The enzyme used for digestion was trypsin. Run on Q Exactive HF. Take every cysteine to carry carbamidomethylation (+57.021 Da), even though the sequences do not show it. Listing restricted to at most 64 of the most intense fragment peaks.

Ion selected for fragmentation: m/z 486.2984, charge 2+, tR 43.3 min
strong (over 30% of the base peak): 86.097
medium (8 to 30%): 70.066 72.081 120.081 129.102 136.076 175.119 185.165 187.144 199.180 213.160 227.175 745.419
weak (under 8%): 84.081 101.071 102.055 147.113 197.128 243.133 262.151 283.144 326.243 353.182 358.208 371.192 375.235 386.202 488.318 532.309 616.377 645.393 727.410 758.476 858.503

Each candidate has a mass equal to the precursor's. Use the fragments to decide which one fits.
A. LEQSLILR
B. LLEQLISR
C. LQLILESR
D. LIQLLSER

B; LLEQLISR.

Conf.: 99%
Fragment ions: 175.12 is y1 | 262.15 is y2 | 375.24 is y3 | 488.32 is y4 | 616.38 is y5 | 745.42 is y6 | 858.50 is y7 | 227.18 is b2 | 358.21 is y3-NH3 | 727.41 is y6-H2O | 199.18 is a2 | 243.13 is int. LE | 353.18 is int. LEQ-H2O | 371.19 is int. LEQ | 86.10 is imm(L/I) | 101.07 is imm(Q) | 102.06 is imm(E)